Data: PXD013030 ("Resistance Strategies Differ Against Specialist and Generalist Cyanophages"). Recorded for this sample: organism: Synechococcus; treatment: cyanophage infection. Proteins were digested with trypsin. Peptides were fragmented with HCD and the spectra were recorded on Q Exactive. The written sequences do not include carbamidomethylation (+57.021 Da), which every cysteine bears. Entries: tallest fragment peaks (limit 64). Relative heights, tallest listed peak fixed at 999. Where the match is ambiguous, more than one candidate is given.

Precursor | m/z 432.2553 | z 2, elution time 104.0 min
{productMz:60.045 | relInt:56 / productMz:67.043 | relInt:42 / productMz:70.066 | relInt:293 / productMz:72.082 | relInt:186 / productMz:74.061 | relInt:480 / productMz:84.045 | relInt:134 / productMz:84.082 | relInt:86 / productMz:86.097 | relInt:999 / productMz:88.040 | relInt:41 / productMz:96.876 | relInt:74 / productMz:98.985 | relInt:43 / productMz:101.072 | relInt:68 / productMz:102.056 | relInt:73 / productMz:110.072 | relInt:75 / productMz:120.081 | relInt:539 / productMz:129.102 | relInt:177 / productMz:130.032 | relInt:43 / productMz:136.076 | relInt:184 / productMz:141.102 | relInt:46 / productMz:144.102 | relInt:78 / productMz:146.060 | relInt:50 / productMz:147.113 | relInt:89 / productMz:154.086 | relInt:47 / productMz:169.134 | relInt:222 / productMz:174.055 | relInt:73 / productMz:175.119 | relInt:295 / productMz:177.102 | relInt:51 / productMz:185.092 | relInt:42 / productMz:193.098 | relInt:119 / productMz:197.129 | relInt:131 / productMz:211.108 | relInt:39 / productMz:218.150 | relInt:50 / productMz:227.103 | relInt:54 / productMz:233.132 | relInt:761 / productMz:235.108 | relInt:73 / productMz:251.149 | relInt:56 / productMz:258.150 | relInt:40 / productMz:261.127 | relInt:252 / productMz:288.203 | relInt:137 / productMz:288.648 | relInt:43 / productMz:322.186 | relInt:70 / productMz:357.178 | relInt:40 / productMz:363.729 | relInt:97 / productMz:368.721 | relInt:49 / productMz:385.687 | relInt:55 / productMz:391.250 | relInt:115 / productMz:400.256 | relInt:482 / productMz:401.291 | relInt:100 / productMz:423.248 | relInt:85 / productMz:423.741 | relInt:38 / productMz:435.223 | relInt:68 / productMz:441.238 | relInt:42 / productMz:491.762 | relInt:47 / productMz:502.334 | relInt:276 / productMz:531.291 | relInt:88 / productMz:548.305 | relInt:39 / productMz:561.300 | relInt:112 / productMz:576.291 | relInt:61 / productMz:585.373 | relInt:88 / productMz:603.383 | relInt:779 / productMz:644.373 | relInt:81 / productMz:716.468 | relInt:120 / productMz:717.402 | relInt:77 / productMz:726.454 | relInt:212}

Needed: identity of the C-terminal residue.
Arginine, written R.

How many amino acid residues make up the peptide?
7 residues long.

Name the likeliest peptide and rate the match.
M(ox)LTTLIR - almost certain

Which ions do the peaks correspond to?
86.097 [Imm-L/I] | 603.383 [y5] | 233.132 [a2] | 400.256 [precursor-CH4SO²⁺] | 74.061 [Imm-T] | 175.119 [y1] | 502.334 [y4] | 261.127 [b2] | 288.203 [y2] | 197.129 [b2-CH4SO] | 716.468 [y6] | 401.291 [y3] | 585.373 [y5-H2O] | 423.248 [precursor-H2O²⁺] | 423.741 [precursor-NH3²⁺]

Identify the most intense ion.
Ion: Imm-L/I. m/z: 86.097. Corresponds to the immonium ion of leucine or isoleucine.